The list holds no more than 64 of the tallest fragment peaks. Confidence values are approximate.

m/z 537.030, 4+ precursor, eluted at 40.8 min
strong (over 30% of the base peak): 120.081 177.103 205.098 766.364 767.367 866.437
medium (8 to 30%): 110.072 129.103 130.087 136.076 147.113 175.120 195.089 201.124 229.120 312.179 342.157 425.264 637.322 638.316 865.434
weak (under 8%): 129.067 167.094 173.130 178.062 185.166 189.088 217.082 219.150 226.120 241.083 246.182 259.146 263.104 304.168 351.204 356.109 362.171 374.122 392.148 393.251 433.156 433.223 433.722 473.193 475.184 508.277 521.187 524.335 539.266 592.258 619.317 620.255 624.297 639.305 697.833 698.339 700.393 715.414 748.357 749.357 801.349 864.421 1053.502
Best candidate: GHFPQLTAHEEFLNVIHR (confidence 90%)
Mods: none
Calculated mass: 2144.0916 Da
Share of listed intensity explained: 22%
Backbone bonds with an ion: 8 of 17
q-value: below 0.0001
Residues the ladder does not order: G1-H2, P4-E11, L13-N14
Labelled peaks:
110.072,H immonium
120.081,F immonium
167.094,a2
175.120,y1
195.089,b2
312.179,y2
342.157,b3
425.264,y3
524.335,y4
624.297,b11^2
697.833,b12^2
698.339,b12^2+i

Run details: Proteins were cut into peptides with trypsin. Fragment ions were generated by HCD.